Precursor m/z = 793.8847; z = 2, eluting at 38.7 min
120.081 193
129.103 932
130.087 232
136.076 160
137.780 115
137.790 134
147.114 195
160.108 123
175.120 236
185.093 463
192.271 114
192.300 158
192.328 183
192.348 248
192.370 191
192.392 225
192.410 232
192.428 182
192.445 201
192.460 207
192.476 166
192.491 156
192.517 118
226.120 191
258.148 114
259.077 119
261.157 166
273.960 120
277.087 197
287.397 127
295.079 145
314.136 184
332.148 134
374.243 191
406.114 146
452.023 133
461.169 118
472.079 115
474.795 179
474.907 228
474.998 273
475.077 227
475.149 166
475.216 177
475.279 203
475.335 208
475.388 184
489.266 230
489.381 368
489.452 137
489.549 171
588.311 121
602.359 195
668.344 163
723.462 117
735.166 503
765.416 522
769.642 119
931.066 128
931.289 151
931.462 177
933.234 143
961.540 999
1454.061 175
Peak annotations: y8 at 961.540, y1-H2O at 129.103, y6 at 765.416, b2-H2O at 185.093, y1-NH3 at 130.087, y4 at 489.266, y1 at 147.114, y5 at 602.359, y3 at 374.243, b3-H2O at 314.136, y2 at 261.157, imm Y at 136.076, b3 at 332.148, PVYLD internal at 588.311, b4-H2O at 461.169
Candidate peptides: {"TTEM(ox)M(ox)PVYLDLNK": "almost certain"}
Modifications: oxidation on M4 and oxidation on M5
Explained intensity: 36%
Backbone bonds with an ion: 8 of 12
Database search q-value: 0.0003
Source protein: E3 ISG15--protein ligase HERC5 (HERC5, Q9UII4)
Residues: 435-447
Protein's organism: Homo sapiens
Neutral mass: 1585.755 Da

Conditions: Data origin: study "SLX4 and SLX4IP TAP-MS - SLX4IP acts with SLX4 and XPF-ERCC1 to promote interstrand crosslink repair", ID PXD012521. Species sampled: Homo sapiens. Sample details: strain: HEK293T; material: cells; treatment: untreated; extract: tandem affinity purification (streptavidin and S-protein beads). Proteolysis was carried out with trypsin. Measured on Q Exactive (HCD).